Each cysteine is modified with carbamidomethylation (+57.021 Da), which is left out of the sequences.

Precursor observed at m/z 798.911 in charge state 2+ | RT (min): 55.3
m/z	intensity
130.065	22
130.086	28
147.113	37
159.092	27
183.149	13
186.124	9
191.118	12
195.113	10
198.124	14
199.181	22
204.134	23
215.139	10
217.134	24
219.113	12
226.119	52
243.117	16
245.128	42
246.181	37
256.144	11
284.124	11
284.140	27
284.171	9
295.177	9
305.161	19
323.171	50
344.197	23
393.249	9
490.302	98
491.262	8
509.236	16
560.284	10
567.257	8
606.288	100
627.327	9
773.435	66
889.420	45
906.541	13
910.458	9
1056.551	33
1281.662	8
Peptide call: FAPPQPADPWPFVK, 0.90
Elemental formula: C80H109N17O18; Calculated mass: 1595.8136 Da; Explained intensity: 59%
Fragment matches:
130.065	22	?
130.086	28	y1-NH3
147.113	37	y1
159.092	27	imm W
183.149	13	?
186.124	9	?
191.118	12	a2
195.113	10	?
198.124	14	?
199.181	22	?
204.134	23	?
215.139	10	?
217.134	24	?
219.113	12	b2
226.119	52	?
243.117	16	?
245.128	42	?
246.181	37	y2
256.144	11	?
284.124	11	PAD internal
284.140	27	?
284.171	9	?
295.177	9	?
305.161	19	?
323.171	50	PPQ internal
344.197	23	PFV internal
393.249	9	y3
490.302	98	y4
491.262	8	PPQPA internal
509.236	16	PQPAD internal
560.284	10	?
567.257	8	PADPW internal
606.288	100	PPQPAD internal
627.327	9	PWPFV internal
773.435	66	y6
889.420	45	?
906.541	13	?
910.458	9	?
1056.551	33	y9
1281.662	8	y11

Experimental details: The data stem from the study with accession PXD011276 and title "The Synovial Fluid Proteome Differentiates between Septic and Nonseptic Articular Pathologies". The sample derives from Equus caballus. Recorded for this sample: material: synovial fluid; health: osteochondrosis; extract: ProteoMiner low-abundance protein enrichment, on-bead tryptic digest. enzyme=trypsin. Acquired on Q Exactive.